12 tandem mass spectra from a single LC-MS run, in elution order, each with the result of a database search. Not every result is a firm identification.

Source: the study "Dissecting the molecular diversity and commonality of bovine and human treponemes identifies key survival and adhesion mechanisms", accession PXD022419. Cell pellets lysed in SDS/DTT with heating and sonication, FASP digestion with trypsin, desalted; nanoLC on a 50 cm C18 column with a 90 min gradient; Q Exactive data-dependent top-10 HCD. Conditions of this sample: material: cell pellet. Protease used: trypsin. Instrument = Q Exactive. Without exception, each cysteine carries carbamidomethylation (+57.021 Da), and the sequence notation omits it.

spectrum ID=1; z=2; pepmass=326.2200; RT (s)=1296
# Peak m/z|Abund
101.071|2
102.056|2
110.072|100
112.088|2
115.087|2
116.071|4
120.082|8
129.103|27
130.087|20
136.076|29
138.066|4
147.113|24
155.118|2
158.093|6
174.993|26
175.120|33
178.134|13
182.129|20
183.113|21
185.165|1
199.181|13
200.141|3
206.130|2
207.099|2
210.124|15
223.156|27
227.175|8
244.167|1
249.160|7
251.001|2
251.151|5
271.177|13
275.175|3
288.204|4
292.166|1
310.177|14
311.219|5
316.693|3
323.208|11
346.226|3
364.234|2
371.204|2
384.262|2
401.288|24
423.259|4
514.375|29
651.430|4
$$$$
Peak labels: no ion series assigned
Leading candidate: no peptide assigned

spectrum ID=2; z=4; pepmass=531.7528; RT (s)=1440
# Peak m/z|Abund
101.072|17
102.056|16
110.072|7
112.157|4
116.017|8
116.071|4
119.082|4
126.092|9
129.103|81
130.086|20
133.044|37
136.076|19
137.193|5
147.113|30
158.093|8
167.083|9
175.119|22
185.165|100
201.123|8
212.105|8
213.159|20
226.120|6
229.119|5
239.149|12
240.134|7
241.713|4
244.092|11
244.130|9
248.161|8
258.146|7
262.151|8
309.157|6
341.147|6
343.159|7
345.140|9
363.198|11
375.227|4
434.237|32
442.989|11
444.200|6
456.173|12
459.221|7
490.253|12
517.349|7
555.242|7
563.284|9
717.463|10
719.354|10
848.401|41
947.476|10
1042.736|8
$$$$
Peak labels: [(175.119, "y1"), (262.151, "y2"), (363.198, "y3"), (434.237, "y4"), (563.284, "y5"), (158.093, "y1-17"), (239.149, "b2-18"), (240.134, "b2-17"), (101.072, "imm. Q"), (102.056, "imm. E"), (133.044, "imm. C(cam)")]
Leading candidate: KQNQEVDKSALCCEATSR [0.90]
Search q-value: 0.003
Probably co-isolated: LVETQDVEK, 2+, precursor 530.78. Ions: y1 147.113, b2 213.159, y3 375.227, y4 490.253, y6 719.354, y7 848.401

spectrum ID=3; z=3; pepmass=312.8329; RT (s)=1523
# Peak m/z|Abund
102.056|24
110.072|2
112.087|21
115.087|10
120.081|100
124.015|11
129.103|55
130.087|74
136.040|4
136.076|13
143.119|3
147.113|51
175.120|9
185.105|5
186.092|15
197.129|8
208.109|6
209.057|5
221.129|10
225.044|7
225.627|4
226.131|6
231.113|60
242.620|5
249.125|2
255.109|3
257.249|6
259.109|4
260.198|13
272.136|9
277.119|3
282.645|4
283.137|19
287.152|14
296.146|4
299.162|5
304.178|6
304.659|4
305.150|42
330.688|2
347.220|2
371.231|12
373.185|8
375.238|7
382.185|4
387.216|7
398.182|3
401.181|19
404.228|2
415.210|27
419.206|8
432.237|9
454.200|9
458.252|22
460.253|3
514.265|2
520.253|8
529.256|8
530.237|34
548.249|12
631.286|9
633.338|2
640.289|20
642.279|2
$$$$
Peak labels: [(147.113, "y1"), (260.198, "y2"), (330.688, "y5^2+"), (404.228, "y6^2+"), (277.119, "b2"), (548.249, "b4"), (129.103, "y1-18"), (130.087, "y1-17"), (371.231, "y3-18"), (259.109, "b2-18"), (415.210, "b3-18"), (208.109, "b3-18^2+"), (530.237, "b4-18"), (102.056, "a1"), (249.125, "a2"), (520.253, "a4"), (272.136, "internal-RD"), (304.178, "internal-FR"), (401.181, "internal-RDE"), (419.206, "internal-FRD"), (514.265, "internal-RDEL"), (112.087, "imm. R-17"), (120.081, "imm. F")]
Leading candidate: EFRDELK [0.85]
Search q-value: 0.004

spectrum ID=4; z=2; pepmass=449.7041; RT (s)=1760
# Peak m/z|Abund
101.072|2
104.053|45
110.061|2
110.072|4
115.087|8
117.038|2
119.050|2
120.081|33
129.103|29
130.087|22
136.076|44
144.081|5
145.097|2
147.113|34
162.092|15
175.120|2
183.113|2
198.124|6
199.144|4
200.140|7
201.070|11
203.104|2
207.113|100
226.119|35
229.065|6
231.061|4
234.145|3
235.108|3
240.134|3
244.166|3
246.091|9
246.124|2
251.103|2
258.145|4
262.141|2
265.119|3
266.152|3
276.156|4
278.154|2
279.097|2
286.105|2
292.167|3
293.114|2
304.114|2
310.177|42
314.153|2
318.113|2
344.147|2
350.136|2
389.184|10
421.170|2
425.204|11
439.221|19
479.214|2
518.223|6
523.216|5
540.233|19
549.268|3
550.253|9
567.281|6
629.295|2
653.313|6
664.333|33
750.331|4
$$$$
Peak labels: no ion series assigned
Leading candidate: no reliable match

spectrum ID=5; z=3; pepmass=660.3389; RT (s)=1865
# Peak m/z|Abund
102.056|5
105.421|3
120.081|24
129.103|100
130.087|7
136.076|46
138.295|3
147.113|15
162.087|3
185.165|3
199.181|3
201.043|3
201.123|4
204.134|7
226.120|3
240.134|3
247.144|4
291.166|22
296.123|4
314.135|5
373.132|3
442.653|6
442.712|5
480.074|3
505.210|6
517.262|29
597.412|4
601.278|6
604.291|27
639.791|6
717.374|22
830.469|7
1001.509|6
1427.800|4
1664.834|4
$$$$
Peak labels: [(147.113, "y1"), (204.134, "y2"), (291.166, "y3"), (517.262, "y5"), (604.291, "y6"), (717.374, "y7"), (830.469, "y8"), (129.103, "y1-18"), (130.087, "y1-17"), (201.123, "internal-LS"), (296.123, "internal-SPE-18"), (314.135, "internal-SPE"), (102.056, "imm. E"), (136.076, "imm. Y")]
Leading candidate: YKNEEEKEVLLSPESGK [0.90]
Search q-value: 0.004

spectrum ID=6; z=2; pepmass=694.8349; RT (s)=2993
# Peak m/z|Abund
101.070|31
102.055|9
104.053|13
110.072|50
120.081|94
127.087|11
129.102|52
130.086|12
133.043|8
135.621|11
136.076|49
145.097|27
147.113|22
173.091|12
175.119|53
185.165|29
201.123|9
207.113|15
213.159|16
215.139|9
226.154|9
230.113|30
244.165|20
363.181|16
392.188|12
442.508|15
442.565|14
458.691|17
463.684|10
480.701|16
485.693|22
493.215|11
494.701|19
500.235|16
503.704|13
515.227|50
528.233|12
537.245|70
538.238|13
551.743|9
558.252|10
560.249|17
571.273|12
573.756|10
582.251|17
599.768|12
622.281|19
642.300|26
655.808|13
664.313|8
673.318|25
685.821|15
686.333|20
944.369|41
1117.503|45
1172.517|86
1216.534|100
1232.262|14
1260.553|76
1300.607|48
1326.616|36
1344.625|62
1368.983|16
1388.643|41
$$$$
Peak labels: no ion series assigned
Leading candidate: no peptide assigned

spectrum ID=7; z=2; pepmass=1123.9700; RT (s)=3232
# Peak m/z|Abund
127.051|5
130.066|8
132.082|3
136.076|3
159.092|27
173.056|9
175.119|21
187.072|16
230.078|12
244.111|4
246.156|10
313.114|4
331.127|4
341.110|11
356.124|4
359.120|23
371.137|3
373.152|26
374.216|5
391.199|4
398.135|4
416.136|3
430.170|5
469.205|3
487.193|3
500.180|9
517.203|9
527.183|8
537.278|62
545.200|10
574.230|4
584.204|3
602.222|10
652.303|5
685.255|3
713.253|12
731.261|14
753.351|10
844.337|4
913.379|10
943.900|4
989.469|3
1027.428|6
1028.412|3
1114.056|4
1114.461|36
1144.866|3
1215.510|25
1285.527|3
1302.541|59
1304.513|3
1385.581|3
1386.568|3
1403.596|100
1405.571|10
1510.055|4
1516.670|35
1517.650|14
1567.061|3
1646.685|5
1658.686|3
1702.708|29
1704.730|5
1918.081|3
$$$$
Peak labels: no ion series assigned
Leading candidate: not identified

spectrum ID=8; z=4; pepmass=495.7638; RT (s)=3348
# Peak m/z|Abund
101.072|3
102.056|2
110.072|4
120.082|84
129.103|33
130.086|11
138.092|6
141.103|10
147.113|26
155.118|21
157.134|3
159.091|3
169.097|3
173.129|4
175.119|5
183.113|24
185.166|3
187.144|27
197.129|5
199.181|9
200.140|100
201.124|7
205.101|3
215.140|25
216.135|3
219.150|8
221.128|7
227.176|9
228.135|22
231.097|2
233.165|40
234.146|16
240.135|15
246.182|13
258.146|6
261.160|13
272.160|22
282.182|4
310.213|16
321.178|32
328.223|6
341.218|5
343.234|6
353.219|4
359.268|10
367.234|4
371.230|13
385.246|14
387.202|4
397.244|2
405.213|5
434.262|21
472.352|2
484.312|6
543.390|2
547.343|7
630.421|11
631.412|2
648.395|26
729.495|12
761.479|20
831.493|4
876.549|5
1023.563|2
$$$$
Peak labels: no ion series assigned
Leading candidate: unidentified
Part of the spectrum fits: NLITILSSK, 2+, precursor 494.81. Ions: y1 147.113, b2 228.135, y2 234.146, y3 321.178, b3 341.218, y4 434.262, y5 547.343, y6 648.395, y7 761.479

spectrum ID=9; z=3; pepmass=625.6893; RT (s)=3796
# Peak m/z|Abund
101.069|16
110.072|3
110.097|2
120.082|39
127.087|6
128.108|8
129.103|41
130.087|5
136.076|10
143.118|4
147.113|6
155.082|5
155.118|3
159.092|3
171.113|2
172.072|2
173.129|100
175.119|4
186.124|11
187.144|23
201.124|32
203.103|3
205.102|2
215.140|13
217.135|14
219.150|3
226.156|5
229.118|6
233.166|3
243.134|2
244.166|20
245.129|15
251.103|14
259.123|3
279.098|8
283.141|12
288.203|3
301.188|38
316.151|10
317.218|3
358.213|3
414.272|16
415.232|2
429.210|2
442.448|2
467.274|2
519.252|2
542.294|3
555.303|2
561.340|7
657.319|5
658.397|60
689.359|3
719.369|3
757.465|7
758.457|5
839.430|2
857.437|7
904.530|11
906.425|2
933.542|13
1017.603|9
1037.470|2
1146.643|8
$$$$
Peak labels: [(147.113, "y1"), (244.166, "y2"), (301.188, "y3"), (414.272, "y4"), (561.340, "y5"), (658.397, "y6"), (757.465, "y7"), (904.530, "y8"), (201.124, "b2"), (316.151, "b3"), (857.437, "b8"), (129.103, "y1-18"), (130.087, "y1-17"), (226.156, "y2-18"), (839.430, "b8-18"), (173.129, "a2"), (127.087, "internal-GP-28"), (143.118, "internal-IG-28"), (155.082, "internal-GP"), (171.113, "internal-IG"), (172.072, "internal-NG"), (186.124, "internal-GK"), (215.140, "internal-EI-28"), (217.135, "internal-PF-28"), (229.118, "internal-DI"), (243.134, "internal-EI"), (245.129, "internal-PF"), (358.213, "internal-PFI"), (415.232, "internal-PFIG"), (429.210, "internal-NGKE"), (120.082, "imm. F")]
Leading candidate: TVDINGKEIFVPFIGPK picked at isotope +1 [0.90]

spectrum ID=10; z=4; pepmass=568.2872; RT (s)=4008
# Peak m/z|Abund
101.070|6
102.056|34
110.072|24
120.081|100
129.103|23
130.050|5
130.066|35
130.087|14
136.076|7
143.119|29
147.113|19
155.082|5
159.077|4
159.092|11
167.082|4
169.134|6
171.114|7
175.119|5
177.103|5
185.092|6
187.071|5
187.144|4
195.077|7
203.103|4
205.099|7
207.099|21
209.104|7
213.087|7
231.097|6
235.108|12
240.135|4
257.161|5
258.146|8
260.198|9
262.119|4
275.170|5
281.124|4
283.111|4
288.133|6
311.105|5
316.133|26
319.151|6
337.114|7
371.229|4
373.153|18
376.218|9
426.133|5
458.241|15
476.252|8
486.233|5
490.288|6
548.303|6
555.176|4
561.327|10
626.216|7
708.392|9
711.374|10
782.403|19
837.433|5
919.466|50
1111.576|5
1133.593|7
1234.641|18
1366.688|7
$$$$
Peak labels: [(147.113, "y1"), (275.170, "y2"), (376.218, "y3"), (548.303, "y5"), (782.403, "y7"), (919.466, "y8"), (1133.593, "y10"), (1234.641, "y11"), (187.071, "b2"), (129.103, "y1-18"), (130.087, "y1-17"), (257.161, "y2-18"), (258.146, "y2-17"), (316.133, "b3-18"), (373.153, "b4-18"), (486.233, "b5-18"), (102.056, "a1"), (159.077, "a2"), (143.119, "internal-GI-28"), (171.114, "internal-GI"), (177.103, "internal-GF-28"), (185.092, "internal-TT-18"), (203.103, "internal-TT"), (205.099, "internal-GF"), (209.104, "internal-HA"), (213.087, "internal-ET-18"), (231.097, "internal-ET"), (235.108, "internal-AY"), (262.119, "internal-GFG"), (101.070, "imm. Q"), (110.072, "imm. H"), (120.081, "imm. F"), (136.076, "imm. Y")]
Leading candidate: EGFGIETGLMTTIHAYTATQK picked at isotope +1 [0.90]

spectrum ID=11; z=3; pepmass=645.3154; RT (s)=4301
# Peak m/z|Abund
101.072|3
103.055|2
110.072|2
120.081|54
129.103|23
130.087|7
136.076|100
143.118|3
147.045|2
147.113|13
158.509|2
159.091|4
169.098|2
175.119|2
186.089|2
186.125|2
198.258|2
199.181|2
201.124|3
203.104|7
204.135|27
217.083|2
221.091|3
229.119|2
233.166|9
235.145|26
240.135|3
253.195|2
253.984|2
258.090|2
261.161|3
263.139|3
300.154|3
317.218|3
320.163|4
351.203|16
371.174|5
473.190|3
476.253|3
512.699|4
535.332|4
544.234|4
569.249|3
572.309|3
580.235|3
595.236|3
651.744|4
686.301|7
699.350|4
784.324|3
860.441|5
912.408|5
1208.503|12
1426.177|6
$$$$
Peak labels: no ion series assigned
Leading candidate: not identified

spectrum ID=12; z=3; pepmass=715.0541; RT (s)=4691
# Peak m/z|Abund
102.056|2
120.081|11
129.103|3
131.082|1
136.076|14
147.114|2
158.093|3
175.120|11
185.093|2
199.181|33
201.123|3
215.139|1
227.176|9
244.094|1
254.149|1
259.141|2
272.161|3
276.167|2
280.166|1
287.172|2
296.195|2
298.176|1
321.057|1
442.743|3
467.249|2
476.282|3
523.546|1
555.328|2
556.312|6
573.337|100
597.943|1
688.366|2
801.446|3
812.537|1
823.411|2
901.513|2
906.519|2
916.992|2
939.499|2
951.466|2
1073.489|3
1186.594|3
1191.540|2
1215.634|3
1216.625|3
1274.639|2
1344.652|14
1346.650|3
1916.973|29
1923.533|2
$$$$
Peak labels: no ion series assigned
Leading candidate: unidentified